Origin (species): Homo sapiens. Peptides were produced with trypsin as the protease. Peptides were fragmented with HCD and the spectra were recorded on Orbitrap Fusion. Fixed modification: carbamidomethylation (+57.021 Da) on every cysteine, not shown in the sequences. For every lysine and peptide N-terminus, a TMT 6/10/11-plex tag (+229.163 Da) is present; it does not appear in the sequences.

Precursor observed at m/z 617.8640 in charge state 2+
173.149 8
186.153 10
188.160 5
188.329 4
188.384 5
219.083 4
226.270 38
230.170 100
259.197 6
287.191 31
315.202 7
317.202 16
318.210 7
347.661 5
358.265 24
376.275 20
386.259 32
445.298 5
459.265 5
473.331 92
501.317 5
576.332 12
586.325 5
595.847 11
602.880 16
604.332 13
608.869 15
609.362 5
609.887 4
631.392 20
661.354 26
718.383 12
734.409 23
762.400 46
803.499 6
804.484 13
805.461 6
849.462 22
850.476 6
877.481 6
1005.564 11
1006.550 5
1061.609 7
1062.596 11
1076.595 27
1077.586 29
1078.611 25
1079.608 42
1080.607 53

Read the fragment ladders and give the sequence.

From precursor m/z 617.8640 and charge 2+, the neutral mass comes to 1233.713 Da.

y-ion ladder, read starting at the C-terminus, from H2O plus a proton (19.018):
y1 376.275: +357.257 = K(+229.16)
y2 473.331: +97.056 = P
y4 631.392: +158.061 = possibly A + S, or G + T
y6 849.462: +218.070 = possibly A + M(+15.99), or M + S
From: last y ion; to: whole peptide (MH+); difference: 385.26 = possibly R, or G + V, after taking off the terminal +229.16

Reading from the N-terminal end, the b series starts at a proton (1.007):
b1 287.191: +286.184 = G with the terminal +229.16
b2 386.259: +99.068 = V
b4 604.332: +218.073 = possibly A + M(+15.99), or M + S
b5 661.354: +57.022 = G
b6 762.400: +101.046 = T
Remaining mass between the last b ion and MH+ - H2O: 454.31 = possibly K(+229.16) + P

Putting the steps together: GV(218.073 Da)GTPK. This is not a full sequence.

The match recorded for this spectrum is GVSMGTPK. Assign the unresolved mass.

218.073 = SM (calculated 218.073)
Calculated mass 1233.716 Da; observed 1233.713 Da.

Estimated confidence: 0.99
Assignments:
230.170,whole tag
473.331,y2
762.400,b6
386.259,b2
287.191,b1
661.354,b5
358.265,a2
734.409,a6
849.462,y6
376.275,y1
631.392,y4
604.332,b4
576.332,a4
259.197,a1
586.325,b4-H2O
445.298,a3